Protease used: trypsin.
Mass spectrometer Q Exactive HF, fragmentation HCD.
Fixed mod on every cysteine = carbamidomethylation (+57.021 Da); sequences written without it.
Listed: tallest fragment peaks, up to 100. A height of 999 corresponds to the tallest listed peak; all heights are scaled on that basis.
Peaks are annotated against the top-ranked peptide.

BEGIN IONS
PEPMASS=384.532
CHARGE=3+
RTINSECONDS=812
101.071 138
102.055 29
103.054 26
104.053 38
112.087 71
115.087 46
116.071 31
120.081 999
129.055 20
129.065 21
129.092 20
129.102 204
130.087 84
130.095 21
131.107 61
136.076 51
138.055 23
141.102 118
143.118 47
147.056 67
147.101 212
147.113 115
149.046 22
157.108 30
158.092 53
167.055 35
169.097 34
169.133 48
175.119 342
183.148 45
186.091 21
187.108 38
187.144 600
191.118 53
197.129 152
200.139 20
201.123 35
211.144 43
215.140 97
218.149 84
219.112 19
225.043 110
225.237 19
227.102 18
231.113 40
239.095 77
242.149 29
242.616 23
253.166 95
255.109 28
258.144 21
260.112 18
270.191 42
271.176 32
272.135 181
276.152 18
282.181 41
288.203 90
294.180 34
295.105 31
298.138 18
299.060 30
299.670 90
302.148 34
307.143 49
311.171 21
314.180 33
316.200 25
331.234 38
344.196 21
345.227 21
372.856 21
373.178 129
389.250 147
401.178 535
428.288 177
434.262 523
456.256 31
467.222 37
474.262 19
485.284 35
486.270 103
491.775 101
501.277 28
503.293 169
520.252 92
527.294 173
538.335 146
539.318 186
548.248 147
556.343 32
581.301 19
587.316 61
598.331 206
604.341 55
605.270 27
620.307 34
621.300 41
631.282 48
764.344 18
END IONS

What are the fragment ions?
175.119 y1 +R | 288.203 y2 +I | 389.250 y3 +T | 503.293 y4 +N | 604.341 y5 +T | 272.135 b2 +RD | 401.178 b3 +E | 548.248 b4 +F | 157.108 y1-H2O | 158.092 y1-NH3 | 270.191 y2-H2O | 271.176 y2-NH3 | 485.284 y4-H2O | 486.270 y4-NH3 | 587.316 y5-NH3 | 255.109 b2-NH3 | 631.282 b5-H2O | 520.252 a4 | 102.055 imm. E | 112.087 imm. R-NH3 | 120.081 imm. F

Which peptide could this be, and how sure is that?
RDEFTNTIR
Probability: 99%
Next best: none close

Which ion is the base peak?
Ion imm. F is the peak at m/z 120.081: the immonium ion of phenylalanine.

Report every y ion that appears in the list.
y1, y2, y3, y4 and y5.